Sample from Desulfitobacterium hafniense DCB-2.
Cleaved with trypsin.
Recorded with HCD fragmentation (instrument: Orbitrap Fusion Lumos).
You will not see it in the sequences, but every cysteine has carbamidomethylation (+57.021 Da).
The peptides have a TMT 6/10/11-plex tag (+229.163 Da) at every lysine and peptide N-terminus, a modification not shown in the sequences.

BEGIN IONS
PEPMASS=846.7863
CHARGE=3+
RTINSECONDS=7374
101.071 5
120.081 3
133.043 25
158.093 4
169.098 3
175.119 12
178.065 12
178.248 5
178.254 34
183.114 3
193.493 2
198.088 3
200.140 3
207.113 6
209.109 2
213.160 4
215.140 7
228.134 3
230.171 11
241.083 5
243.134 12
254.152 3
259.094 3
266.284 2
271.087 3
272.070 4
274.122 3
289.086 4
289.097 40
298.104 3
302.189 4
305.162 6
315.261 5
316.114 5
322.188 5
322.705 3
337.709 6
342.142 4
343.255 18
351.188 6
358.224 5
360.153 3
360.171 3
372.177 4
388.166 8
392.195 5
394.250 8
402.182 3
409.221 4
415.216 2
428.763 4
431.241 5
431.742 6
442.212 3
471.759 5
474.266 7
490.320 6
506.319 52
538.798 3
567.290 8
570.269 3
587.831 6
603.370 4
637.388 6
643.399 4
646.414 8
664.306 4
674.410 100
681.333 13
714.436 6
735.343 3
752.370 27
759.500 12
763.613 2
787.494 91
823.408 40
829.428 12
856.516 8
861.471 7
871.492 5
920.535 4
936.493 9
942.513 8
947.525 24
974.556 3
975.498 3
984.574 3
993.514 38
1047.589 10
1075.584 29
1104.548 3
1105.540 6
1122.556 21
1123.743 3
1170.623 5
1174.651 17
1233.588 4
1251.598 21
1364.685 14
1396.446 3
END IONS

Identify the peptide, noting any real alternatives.
LYPAICQVLEEGIAANGTSFR 99%

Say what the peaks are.
101.071 (immonium Q), 120.081 (immonium F), 133.043 (immonium C(cam)), 158.093 (y_1-NH3), 169.098 (PA internal), 175.119 (y_1), 200.140 (QV-CO internal), 213.160 (VL internal), 215.140 (LE-CO internal), 228.134 (QV internal), 230.171 (intact tag), 241.083 (EE-H2O internal), 243.134 (LE internal), 259.094 (EE internal), 274.122 (IC internal), 289.097 (CQ internal), 298.104 (EEG-H2O internal), 305.162 (y_2-NH3), 315.261 (a_1), 316.114 (EEG internal), 322.188 (y_2), 343.255 (b_1), 360.153 (NGTS internal), 372.177 (LEE internal), 388.166 (CQV internal), 392.195 (y_3-NH3), 402.182 (ICQ internal), 409.221 (y_3), 442.212 (PAIC internal), 506.319 (b_2), 567.290 (y_5), 570.269 (PAICQ internal), 603.370 (b_3), 646.414 (a_4), 664.306 (y_6-NH3), 674.410 (b_4), 681.333 (y_6), 735.343 (y_7-NH3), 752.370 (y_7), 759.500 (a_5), 787.494 (b_5), 823.408 (y_8), 936.493 (y_9), 947.525 (b_6), 975.498 (y_10-H2O), 993.514 (y_10), 1047.589 (a_7), 1075.584 (b_7), 1104.548 (y_11-H2O), 1105.540 (y_11-NH3), 1122.556 (y_11), 1174.651 (b_8), 1233.588 (y_12-H2O), 1251.598 (y_12), 1364.685 (y_13)

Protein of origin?
Formamidopyrimidine-DNA glycosylase (mutM, B8FU83), residues 202 to 222.